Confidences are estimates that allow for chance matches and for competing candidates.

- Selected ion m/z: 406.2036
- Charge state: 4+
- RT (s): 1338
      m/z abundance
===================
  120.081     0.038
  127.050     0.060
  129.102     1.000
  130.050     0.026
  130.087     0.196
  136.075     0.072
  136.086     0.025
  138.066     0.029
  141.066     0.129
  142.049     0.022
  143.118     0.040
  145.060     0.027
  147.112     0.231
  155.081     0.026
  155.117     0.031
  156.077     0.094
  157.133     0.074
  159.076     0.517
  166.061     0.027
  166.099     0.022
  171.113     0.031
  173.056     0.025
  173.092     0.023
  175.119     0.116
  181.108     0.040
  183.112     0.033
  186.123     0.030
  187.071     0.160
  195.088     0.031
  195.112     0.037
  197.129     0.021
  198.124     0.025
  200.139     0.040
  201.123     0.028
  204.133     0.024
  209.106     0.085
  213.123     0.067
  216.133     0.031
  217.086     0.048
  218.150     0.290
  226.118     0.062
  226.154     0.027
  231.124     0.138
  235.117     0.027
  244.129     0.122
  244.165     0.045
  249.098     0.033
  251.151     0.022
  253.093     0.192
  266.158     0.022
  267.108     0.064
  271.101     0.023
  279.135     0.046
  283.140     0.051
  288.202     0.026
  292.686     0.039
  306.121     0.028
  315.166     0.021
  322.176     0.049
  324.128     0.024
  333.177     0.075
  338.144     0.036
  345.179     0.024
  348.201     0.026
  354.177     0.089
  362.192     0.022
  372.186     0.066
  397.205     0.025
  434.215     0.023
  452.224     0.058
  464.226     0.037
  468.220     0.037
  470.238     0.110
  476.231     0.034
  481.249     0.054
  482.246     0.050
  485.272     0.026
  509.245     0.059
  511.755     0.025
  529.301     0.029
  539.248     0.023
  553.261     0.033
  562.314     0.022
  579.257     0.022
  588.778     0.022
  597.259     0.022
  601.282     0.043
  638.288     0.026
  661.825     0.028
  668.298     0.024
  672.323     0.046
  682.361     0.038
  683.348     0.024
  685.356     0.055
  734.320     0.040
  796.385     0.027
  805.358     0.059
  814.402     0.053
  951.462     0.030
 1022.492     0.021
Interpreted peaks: 147.11 [y1]; 218.15 [y2]; 333.18 [y3]; 470.24 [y4]; 685.36 [y6]; 814.40 [y7]; 951.46 [y8]; 476.23 [y8++]; 1022.49 [y9]; 511.76 [y9++]; 661.83 [y12++]; 187.07 [b2]; 129.10 [y1-H2O]; 130.09 [y1-NH3]; 200.14 [y2-H2O]; 201.12 [y2-NH3]; 315.17 [y3-H2O]; 452.22 [y4-H2O]; 796.39 [y7-H2O]; 159.08 [a2]; 324.13 [HDA internal]; 338.14 [AHE internal]; 345.18 [ESK internal]; 372.19 [GDKA internal]; 468.22 [SKHD internal]
Best hit: DALGDKAHESKHDAK
Match probability: 0.99
Chemical formula: C67H108N22O25; Bonds covered: 10 of 14; Order not fixed by the main ion series: D1-A2, G4-K6, S10-K11

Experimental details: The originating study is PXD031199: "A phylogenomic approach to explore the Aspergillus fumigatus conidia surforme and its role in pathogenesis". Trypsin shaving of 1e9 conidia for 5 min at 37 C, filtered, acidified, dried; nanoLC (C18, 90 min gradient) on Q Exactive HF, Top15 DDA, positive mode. Experimental condition: material: conidial surface peptides (trypsin shaving); medium: potato dextrose agar. The protein sample was treated with trypsin for digestion. Source instrument: Q Exactive HF.